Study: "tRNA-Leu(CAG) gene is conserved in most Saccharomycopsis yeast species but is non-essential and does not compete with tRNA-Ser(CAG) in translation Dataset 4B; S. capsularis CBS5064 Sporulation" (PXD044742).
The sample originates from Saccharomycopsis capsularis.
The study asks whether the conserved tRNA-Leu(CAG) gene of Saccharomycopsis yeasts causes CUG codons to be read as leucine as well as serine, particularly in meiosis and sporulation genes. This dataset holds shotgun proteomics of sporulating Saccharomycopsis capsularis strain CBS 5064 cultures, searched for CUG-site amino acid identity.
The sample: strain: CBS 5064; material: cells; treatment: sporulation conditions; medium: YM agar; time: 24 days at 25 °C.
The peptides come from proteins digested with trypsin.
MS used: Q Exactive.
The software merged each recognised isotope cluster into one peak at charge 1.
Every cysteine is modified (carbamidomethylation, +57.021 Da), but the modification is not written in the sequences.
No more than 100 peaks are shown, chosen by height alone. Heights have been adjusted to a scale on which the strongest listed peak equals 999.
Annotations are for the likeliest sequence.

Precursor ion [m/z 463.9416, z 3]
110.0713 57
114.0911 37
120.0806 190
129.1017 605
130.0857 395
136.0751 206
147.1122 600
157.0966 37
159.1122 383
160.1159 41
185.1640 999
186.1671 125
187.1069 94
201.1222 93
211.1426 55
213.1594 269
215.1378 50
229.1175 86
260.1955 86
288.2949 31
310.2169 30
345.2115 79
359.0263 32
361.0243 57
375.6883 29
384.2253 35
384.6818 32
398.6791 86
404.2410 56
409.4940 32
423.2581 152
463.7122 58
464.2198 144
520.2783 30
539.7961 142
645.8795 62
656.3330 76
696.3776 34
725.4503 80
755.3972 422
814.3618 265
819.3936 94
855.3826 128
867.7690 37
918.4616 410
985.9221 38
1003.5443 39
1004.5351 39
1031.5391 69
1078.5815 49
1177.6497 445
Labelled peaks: 147.11 [y1 +K]; 260.20 [y2 +I]; 423.26 [y3 +Y]; 404.24 [y6 2+ +RLD]; 1078.58 [y9 +GVD]; 539.80 [y9 2+]; 1177.65 [y10 +V]; 645.88 [y11 2+ +I]; 213.16 [b2 +VI]; 129.10 [y1-H2O]; 130.09 [y1-NH3]; 520.28 [y4-H2O]; 1003.54 [y8-H2O]; 1004.54 [y8-NH3]; 185.16 [a2]; 157.10 [int. VG]; 201.12 [int. LD-CO]; 229.12 [int. LD]; 136.08 [immonium Y]; 186.17 [a2 M+1]
Candidates:
#1 VIVGVDRLDYIK	very high
Modifications: none | Formula: C64H108N16O18 | Intensity explained: 58% | Bonds covered: 7 of 11 | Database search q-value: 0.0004 | Neutral mass: 1388.803 Da